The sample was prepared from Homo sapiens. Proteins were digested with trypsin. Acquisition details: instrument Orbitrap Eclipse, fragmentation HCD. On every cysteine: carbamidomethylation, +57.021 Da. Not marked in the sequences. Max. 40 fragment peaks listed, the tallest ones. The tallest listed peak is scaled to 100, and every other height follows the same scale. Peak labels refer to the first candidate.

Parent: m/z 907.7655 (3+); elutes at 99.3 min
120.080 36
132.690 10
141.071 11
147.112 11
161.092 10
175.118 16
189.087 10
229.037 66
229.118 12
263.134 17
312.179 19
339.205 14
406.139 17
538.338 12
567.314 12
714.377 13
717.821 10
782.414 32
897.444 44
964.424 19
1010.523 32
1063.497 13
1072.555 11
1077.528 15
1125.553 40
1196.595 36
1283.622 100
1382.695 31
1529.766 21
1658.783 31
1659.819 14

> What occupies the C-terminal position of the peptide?
Arginine, i.e. R.

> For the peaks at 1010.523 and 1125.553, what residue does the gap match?
The two peaks differ by 115.030; this matches aspartate (D), residue mass 115.027.

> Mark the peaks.
y1 +R (175.118), y2 +H (312.179), y4 +II (538.338), y6 +ED (782.414), y7 +D (897.444), y8 +I (1010.523), y9 +D (1125.553), y10 +A (1196.595), y11 +S (1283.622), y12 +V (1382.695), y13 +F (1529.766), y14 +E (1658.783), b2 +TS (189.087), b4 +GC (406.139), b9 (964.424), b10 +V (1063.497), a2 (161.092), internal VE (229.118), internal PIQ (339.205), internal PIQVE (567.314), imm F (120.080)

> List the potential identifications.
* TSGCYGPIQVEFVSADIDEDIIHR | 0.99